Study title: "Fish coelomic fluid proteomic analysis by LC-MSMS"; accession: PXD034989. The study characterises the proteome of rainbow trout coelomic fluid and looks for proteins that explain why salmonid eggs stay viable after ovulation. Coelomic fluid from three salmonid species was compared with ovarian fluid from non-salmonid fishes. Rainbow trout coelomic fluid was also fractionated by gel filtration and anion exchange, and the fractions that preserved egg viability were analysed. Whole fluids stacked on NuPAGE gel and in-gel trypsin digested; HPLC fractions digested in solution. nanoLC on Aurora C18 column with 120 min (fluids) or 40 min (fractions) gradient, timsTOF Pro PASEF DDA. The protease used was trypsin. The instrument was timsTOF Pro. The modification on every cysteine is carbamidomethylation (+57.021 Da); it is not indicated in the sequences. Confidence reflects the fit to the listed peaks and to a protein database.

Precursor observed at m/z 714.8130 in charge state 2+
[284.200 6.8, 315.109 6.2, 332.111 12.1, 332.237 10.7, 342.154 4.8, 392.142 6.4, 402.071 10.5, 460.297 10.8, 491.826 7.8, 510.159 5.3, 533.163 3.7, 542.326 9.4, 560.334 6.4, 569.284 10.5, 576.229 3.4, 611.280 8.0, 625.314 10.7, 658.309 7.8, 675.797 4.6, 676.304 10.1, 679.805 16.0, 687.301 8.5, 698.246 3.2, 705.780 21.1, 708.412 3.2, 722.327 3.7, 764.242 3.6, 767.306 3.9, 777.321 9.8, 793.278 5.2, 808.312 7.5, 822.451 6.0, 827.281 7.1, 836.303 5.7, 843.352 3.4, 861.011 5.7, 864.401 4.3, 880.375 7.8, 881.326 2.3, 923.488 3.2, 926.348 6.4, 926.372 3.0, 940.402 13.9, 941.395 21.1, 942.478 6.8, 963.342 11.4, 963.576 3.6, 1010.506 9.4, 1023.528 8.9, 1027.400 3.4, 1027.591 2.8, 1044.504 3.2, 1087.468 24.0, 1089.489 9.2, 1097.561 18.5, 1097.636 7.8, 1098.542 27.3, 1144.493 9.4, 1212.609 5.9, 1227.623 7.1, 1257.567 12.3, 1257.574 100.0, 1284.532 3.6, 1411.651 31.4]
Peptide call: GHFFPNCHAADR
Reliability: 90%
PTMs: only the fixed ones
Elemental formula: C62H85N21O17S
Precursor mass error: -2.7 ppm
From protein: Endonuclease domain-containing 1 protein-like (LOC113120292, A0A6P6RL25)
Location: 138-149
Residues the ladder does not order: G1-F3, N6-C7, H8-R12
What each peak is:
- y5, 569.284
- y7, 843.352
- y8, 940.402
- y9, 1087.468
- b3, 342.154